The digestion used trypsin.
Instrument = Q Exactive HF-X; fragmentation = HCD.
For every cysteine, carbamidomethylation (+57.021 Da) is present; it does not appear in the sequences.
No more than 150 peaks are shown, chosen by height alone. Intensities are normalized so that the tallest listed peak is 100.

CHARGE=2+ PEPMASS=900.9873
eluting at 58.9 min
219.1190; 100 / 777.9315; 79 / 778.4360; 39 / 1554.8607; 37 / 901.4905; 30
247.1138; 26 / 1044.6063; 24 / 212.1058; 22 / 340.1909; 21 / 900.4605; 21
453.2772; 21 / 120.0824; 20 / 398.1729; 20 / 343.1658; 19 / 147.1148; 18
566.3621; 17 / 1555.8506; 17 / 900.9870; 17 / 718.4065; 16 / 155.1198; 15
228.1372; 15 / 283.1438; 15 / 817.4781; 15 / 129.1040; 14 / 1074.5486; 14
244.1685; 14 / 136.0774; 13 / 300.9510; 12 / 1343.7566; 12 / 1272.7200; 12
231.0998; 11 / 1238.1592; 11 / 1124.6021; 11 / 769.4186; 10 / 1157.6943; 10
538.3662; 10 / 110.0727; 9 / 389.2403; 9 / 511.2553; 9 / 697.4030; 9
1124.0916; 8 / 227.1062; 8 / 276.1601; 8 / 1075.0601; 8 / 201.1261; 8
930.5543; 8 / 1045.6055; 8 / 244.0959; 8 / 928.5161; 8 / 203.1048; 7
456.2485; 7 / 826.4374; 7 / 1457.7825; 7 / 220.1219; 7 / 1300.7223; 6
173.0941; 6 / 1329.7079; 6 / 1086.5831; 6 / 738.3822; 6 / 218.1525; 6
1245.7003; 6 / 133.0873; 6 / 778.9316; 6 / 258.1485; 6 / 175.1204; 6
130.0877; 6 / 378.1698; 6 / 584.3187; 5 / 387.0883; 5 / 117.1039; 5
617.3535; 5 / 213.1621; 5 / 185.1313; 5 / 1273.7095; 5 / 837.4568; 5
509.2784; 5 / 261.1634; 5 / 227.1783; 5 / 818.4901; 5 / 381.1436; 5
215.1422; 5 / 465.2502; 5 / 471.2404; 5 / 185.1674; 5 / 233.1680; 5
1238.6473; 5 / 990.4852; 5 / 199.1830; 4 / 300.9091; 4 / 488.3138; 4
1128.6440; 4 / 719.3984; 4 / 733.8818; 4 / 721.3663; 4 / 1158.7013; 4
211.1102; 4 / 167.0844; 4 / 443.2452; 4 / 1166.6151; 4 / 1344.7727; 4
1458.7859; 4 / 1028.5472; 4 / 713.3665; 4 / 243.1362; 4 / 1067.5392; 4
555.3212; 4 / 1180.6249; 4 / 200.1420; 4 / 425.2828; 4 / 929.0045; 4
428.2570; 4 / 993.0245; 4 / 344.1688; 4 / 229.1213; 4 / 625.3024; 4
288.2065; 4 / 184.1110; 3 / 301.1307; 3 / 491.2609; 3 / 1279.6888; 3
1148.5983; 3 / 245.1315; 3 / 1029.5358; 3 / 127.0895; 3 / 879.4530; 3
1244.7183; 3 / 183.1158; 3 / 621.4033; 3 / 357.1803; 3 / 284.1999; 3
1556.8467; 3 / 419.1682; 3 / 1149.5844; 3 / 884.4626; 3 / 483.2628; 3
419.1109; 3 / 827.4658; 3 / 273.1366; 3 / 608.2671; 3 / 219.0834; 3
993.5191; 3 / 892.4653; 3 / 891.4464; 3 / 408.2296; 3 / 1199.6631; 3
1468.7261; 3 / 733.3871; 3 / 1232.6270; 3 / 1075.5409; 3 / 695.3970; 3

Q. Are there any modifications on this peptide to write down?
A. Yes. To report: oxidation on M1.

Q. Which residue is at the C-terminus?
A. That is lysine (K).

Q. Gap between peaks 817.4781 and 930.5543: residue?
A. The match is leucine or isoleucine (L/I): gap 113.0762, residue mass 113.0841.

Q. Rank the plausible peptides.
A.
* M[+15.9949]VPNADINLVTEVIEK	high

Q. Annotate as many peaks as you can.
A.
y1-18 129.1040
y1-17 130.0877
y1 147.1148
b2-64 183.1158
internal-PN-28 184.1110
internal-LV-28 185.1674
internal-IN-28 200.1420
internal-VT 201.1261
internal-TE-28 203.1048
internal-PN 212.1058
internal-LV 213.1621
internal-IE-28 215.1422
a2 219.1190
a2+i 220.1219
internal-IN 228.1372
internal-DI 229.1213
internal-TE 231.0998
internal-IE 243.1362
b2 247.1138
y2-18 258.1485
y2 276.1601
internal-PNA 283.1438
internal-DIN 343.1658
internal-DIN+i 344.1688
y3 389.2403
internal-PNAD 398.1729
internal-NLVT 428.2570
internal-DINL 456.2485
b5-64 465.2502
y4 488.3138
internal-PNADI 511.2553
y5 617.3535
internal-PNADIN 625.3024
y6 718.4065
y14-17(2+) 769.4186
y14(2+) 777.9315
y14(2+)+i 778.4360
y14(2+)+2i 778.9316
y7 817.4781
y15(2+) 827.4658
precursor-17(2+) 892.4653
precursor(2+) 900.9870
precursor(2+)+i 901.4905
y8 930.5543
y9 1044.6063
y9+i 1045.6055
y10 1157.6943
y10+i 1158.7013
b11-18 1166.6151
y11 1272.7200
y12 1343.7566
y14 1554.8607

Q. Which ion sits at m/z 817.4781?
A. The ion at m/z 817.4781 is y7, corresponding to the last 7 residues (VTEVIEK), charge 1+.

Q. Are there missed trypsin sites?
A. Missed sites: 0.